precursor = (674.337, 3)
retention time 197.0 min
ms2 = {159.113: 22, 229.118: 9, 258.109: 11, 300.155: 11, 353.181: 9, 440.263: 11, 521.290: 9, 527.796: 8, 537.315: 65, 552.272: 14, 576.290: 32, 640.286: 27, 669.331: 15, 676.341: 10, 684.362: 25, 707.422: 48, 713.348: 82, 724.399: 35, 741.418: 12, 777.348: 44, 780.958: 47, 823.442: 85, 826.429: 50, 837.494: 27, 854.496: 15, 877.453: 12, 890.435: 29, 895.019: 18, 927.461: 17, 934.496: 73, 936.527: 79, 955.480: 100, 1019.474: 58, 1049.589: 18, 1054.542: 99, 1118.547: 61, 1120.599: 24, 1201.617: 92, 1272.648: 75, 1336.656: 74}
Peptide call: SVQELQAFVEIHNFGM[Oxidation]R
Posterior probability: 0.90
PTMs: oxidation on M16
Calculated mass: 2019.9836 Da
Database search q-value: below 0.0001
Identified fragments: 159.113 is a2, 576.290 is y5-CH4SO, 640.286 is y5, 713.348 is y6-CH4SO, 777.348 is y6, 890.435 is y7, 955.480 is y8-CH4SO, 1019.474 is y8, 1054.542 is y9-CH4SO, 1118.547 is y9, 1201.617 is y10-CH4SO, 1272.648 is y11-CH4SO, 1336.656 is y11

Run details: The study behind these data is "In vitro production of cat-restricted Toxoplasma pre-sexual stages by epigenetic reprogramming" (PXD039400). The study's record names Homo sapiens and Toxoplasma gondii RH. Conditions of this sample: strain: RH AP2XII-1 mAID / AP2XI-2 mAID; material: infected human foreskin fibroblast cells; genotype: AP2XII-1 and AP2XI-2 conditional double knockdown (auxin-inducible degron); treatment: indole-3-acetic acid (AP2 depletion); time: 48 h; medium: DMEM with 10% fetal bovine serum. Proteolysis was carried out with trypsin. Acquired on Q Exactive HF.